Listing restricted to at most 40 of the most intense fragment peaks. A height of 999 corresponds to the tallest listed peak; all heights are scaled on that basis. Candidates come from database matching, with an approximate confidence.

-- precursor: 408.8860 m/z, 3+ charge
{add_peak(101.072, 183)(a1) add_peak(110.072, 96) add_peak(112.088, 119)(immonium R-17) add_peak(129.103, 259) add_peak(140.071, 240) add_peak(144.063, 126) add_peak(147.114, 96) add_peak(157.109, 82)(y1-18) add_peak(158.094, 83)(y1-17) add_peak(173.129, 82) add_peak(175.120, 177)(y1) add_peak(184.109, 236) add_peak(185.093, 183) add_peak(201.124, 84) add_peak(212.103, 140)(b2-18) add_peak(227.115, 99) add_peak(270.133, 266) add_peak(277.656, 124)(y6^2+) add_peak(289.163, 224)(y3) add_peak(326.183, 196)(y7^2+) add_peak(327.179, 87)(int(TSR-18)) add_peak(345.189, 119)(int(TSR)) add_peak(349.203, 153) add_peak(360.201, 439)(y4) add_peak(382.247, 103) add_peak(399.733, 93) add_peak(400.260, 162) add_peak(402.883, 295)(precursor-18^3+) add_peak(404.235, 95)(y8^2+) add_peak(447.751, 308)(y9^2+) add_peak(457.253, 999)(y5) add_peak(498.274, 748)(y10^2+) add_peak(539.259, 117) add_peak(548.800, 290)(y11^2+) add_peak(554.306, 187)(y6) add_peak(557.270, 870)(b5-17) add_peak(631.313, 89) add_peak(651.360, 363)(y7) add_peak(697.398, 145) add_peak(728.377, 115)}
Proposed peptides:
#1 QTTSRPPPAGGR (confidence 99%)
Mods: none | Chemical formula: C50H85N19O17 | Error: -0.7 ppm | Intensity explained: 69% | Bonds covered: 10 of 11 | Source protein: Unconventional myosin-Ie (MYO1E, Q12965) | Neutral mass: 1223.636 Da | Stretches of unproven order: none

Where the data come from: Sample species: Homo sapiens. Experimental condition: strain: HMEC; material: cell line. The digest was prepared with trypsin. Fragmentation type: HCD.